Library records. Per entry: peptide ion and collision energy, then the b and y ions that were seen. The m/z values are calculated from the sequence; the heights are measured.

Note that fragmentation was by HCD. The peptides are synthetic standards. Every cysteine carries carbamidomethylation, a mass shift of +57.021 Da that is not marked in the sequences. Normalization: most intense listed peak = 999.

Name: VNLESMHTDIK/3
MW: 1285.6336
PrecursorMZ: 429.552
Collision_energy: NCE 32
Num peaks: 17
147.11 612 y1
214.12 285 b2
260.20 999 y2
307.17 57 y5++
327.20 17 b3
372.69 26 y6++
375.22 60 y3
416.21 98 y7++
476.27 182 y4
480.73 57 y8++
537.27 51 y9++
594.29 27 y10++
613.33 230 y5
744.37 92 y6
831.40 370 y7
960.45 254 y8
1073.53 13 y9

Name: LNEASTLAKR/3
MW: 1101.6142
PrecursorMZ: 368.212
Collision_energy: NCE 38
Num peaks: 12
175.12 999 y1
228.13 97 b2
244.17 100 y4++
294.70 88 y5++
303.21 191 y2
338.21 145 y6++
373.73 75 y7++
374.25 728 y3
487.34 539 y4
588.38 402 y5
675.41 724 y6
746.45 494 y7

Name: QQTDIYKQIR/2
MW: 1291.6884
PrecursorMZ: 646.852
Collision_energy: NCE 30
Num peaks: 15
175.12 457 y1
257.12 290 b2
288.20 160 y2
358.17 65 b3
410.76 87 y6++
416.26 310 y3
468.27 62 y7++
473.20 68 b4
518.79 282 y8++
544.36 445 y4
582.82 54 y9++
707.42 842 y5
820.50 360 y6
935.53 337 y7
1036.58 999 y8

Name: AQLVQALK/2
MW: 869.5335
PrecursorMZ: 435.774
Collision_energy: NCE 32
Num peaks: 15
147.11 192 y1
200.10 999 b2
260.20 158 y2
279.68 21 y5++
313.19 207 b3
331.23 305 y3
336.23 5 y6++
400.26 3 y7++
412.26 348 b4
459.29 268 y4
540.31 6 b5
558.36 435 y5
611.35 5 b6
671.45 869 y6
799.50 17 y7

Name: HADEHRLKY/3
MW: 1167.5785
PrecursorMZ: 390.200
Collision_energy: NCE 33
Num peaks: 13
182.08 795 y1
209.10 999 b2
310.18 117 y2
324.13 402 b3
358.71 464 y5++
373.67 455 b6++
430.21 70 b7++
453.17 278 b4
480.75 300 y7++
494.26 148 b8++
579.36 282 y4
716.42 234 y5
845.46 72 y6

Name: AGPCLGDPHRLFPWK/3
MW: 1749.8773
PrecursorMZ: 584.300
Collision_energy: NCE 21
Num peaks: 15
129.07 47 b2
147.11 44 y1
226.12 18 b3
386.15 70 b4
430.24 17 y3
499.23 140 b5
540.81 999 y8++
598.32 19 y9++
626.83 382 y10++
661.33 26 b12++
671.28 228 b7
683.37 234 y11++
709.85 18 b13++
763.39 178 y12++
811.92 237 y13++

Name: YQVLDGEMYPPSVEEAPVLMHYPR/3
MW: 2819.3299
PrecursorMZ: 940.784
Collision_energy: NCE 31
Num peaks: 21
175.12 75 y1
272.17 98 y2
292.13 272 b2
391.20 102 b3
435.24 58 y3
504.28 19 b4
506.77 37 y8++
572.29 63 y4
703.33 73 y5
812.91 99 y14++
816.42 51 y6
861.44 999 y15++
942.97 35 y16++
1012.54 286 y8
1083.58 95 y9
1212.62 59 y10
1341.66 112 y11
1440.73 29 y12
1527.76 46 y13
1624.82 112 y14
1721.87 137 y15

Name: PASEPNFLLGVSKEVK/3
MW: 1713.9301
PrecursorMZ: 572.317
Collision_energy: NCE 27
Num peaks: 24
147.11 179 y1
169.10 355 b2
246.18 296 y2
256.13 101 b3
345.21 41 y6++
373.72 144 y7++
385.17 220 b4
430.27 246 y8++
486.81 58 y9++
503.32 49 y4
590.35 249 y5
596.27 482 b6
665.89 626 y12++
689.42 100 y6
730.41 91 y13++
735.39 267 b14++
743.34 704 b7
746.44 999 y7
773.93 617 y14++
809.45 377 y15++
856.42 285 b8
859.52 664 y8
972.61 131 y9
1026.53 47 b10

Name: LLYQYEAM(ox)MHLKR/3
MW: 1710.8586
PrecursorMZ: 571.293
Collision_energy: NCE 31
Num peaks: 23
175.12 302 y1
227.18 577 b2
277.18 14 y4++
303.21 103 y2
342.70 13 y5++
390.24 52 b3
416.22 39 y6++
416.30 146 y3
451.74 156 y7++
516.26 174 y8++
518.30 17 b4
553.36 169 y4
597.79 945 y9++
661.82 331 y10++
684.40 133 y5
743.35 999 y11++
769.38 11 b12++
799.89 163 y12++
831.43 52 y6
902.47 133 y7
1031.51 110 y8
1194.58 173 y9
1322.63 8 y10

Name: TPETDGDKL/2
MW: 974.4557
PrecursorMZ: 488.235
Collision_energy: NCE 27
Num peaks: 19
132.10 57 y1
199.11 170 b2
260.20 68 y2
324.66 4 y6++
328.15 80 b3
375.22 10 y3
389.18 10 y7++
422.69 26 b8++
429.20 92 b4
432.25 86 y4
437.71 999 y8++
544.22 42 b5
547.27 79 y5
601.25 11 b6
648.32 205 y6
716.27 132 b7
777.36 269 y7
844.37 48 b8
874.42 123 y8

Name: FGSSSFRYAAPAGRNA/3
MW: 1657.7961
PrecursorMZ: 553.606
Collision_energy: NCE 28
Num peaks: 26
204.10 8 y2
205.10 260 b2
292.13 64 b3
293.16 831 y6++
328.68 55 y7++
379.16 12 b4
385.19 11 b7++
417.22 97 y4
466.72 22 b8++
488.26 226 y5
502.24 76 b9++
537.75 72 b10++
585.31 849 y6
597.31 151 y11++
640.83 310 y12++
656.35 136 y7
684.34 333 y13++
727.38 28 y8
727.86 830 y14++
728.36 528 b14++
756.37 999 y15++
769.36 21 b7
785.38 11 b15++
890.45 15 y9
1003.46 60 b9
1074.50 205 b10

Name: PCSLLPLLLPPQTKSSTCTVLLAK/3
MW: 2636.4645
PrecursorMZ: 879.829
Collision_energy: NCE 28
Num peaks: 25
147.11 37 y1
218.15 41 y2
258.09 248 b2
331.23 37 y3
345.12 190 b3
444.32 28 y4
458.21 325 b4
571.29 440 b5
604.34 21 y11++
668.34 24 b6
767.42 34 y14++
781.43 71 b7
815.95 951 y15++
872.49 127 y16++
894.51 118 b8
929.03 29 y17++
1007.60 121 b9
1034.10 999 y19++
1079.58 67 y10
1090.64 139 y20++
1147.18 27 y21++
1190.70 128 y22++
1270.71 36 y23++
1533.83 43 y14
1630.88 161 y15

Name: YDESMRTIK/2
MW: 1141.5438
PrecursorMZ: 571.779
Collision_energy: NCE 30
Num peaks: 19
147.11 564 y1
260.20 83 y2
279.10 779 b2
361.24 60 y3
368.21 65 y6++
391.66 39 b6++
408.14 129 b3
432.73 818 y7++
442.18 141 b7++
490.25 539 y8++
495.17 18 b4
517.35 128 y4
648.39 248 y5
735.42 724 y6
782.31 78 b6
864.46 999 y7
883.36 326 b7
979.49 911 y8
996.45 464 b8

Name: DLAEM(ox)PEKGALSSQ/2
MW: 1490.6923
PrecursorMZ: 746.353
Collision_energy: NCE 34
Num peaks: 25
147.08 999 y1
229.12 736 b2
234.11 790 y2
300.16 422 b3
321.14 151 y3
429.20 288 b4
434.22 47 y4
458.74 22 y9++
494.23 46 b9++
505.26 12 y5
529.74 13 b10++
532.26 24 y10++
562.28 59 y6
576.23 109 b5
690.38 148 y7
802.33 19 b7
819.42 33 y8
916.47 635 y9
987.45 40 b9
1058.48 129 b10
1063.51 84 y10
1171.57 49 b11
1192.55 27 y11
1258.60 12 b12
1263.59 29 y12